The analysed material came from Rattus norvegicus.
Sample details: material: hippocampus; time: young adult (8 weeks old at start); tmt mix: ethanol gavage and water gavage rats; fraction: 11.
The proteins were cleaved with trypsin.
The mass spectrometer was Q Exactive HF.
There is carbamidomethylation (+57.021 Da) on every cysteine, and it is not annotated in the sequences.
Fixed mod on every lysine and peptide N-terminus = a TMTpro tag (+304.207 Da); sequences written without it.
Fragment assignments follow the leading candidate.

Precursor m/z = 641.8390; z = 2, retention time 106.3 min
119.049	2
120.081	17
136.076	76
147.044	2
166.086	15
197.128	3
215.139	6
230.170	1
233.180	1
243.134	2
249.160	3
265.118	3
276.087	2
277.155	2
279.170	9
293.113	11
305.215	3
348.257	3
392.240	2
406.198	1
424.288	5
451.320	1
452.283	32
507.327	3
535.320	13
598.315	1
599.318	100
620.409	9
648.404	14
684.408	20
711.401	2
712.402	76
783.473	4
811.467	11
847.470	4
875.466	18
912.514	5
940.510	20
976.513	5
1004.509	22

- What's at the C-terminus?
  Phenylalanine, written F.

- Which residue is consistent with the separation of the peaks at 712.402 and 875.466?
  They sit 163.064 apart, and that matches tyrosine (Y) (residue mass 163.063).

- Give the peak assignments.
  * 120.081 = immonium F
* 136.076 = immonium Y
* 166.086 = y1
* 215.139 = int. EL-28
* 243.134 = int. EL
* 249.160 = int. IY-28
* 265.118 = int. YE-28
* 277.155 = int. IY
* 279.170 = y2
* 293.113 = int. YE
* 305.215 = cleaved tag
* 406.198 = int. IYE
* 424.288 = a1
* 452.283 = b1
* 535.320 = b2-64
* 599.318 = b2
* 648.404 = b3-64
* 684.408 = a3
* 712.402 = b3
* 811.467 = b4-64
* 847.470 = a4
* 875.466 = b4
* 940.510 = b5-64
* 976.513 = a5
* 1004.509 = b5

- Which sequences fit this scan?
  {"FM(+15.99)IYELF": 0.99}

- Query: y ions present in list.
  y1 and y2.

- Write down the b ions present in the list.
  b1, b2, b3, b4 and b5.

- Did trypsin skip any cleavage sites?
  The peptide contains none.

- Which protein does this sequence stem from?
  Phosphodiesterase (Pde1a, A0A8I5Y792), residues 201 to 207.